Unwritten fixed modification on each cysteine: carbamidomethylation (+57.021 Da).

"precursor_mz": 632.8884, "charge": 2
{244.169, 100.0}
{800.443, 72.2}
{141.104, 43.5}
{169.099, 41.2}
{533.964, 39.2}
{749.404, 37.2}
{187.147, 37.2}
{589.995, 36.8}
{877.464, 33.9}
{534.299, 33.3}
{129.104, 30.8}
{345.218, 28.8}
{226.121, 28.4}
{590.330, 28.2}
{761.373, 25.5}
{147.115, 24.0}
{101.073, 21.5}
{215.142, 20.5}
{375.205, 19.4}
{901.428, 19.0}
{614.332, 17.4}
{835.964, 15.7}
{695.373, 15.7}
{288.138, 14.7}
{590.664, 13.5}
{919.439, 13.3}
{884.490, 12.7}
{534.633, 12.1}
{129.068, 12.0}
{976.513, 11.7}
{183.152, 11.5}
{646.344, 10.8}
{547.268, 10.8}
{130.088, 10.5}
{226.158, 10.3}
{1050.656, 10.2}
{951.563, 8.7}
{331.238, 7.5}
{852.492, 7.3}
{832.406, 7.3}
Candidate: TIVVEIATYKK - 90%
Molecular formula: C59H101N13O17; Share of listed intensity explained: 11%; Bond coverage: 4 of 10; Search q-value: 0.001; Observed mass: 1263.762 Da; Order not shown by the fragments: T1-I2, E5-K10
Assignments: 130.088 -> y1-17; 147.115 -> y1; 187.147 -> a2; 215.142 -> b2; 852.492 -> y7; 951.563 -> y8

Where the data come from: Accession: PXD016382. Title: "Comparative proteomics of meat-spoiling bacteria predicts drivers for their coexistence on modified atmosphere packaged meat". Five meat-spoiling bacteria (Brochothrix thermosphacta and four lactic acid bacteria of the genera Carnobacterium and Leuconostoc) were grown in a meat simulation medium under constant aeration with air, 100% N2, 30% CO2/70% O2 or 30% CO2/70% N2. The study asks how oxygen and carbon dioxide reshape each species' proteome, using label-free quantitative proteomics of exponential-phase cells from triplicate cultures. Sample details: material: bacterial cells; medium: meat simulation medium; time: exponential growth phase. Proteins were cut into peptides with trypsin. These are HCD spectra acquired on Q Exactive HF-X.